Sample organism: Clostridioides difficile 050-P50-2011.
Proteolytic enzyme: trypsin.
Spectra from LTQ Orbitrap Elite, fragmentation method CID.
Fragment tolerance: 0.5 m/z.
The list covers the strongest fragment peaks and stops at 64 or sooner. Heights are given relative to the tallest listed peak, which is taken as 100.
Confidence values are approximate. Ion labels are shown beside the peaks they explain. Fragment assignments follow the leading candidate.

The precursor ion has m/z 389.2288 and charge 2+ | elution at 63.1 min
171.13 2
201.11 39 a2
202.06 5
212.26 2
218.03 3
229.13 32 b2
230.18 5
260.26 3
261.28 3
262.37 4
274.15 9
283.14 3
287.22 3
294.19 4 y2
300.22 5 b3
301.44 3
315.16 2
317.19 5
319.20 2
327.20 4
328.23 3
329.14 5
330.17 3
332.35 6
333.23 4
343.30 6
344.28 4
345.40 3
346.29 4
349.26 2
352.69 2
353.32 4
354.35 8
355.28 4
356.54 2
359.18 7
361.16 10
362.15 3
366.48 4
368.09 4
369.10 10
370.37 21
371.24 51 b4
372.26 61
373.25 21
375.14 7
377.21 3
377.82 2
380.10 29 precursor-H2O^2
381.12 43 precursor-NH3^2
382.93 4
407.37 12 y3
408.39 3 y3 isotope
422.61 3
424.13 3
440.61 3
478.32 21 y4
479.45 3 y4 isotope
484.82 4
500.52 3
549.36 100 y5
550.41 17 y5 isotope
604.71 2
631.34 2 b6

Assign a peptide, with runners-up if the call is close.
#1 DLAAIFK 0.95

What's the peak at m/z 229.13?
m/z 229.13 = b2; the first 2 residues (DL), charge 1+.

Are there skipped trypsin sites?
The peptide contains none.

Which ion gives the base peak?
That's y5 at m/z 549.36, in other words the last 5 residues (AAIFK), charge 1+.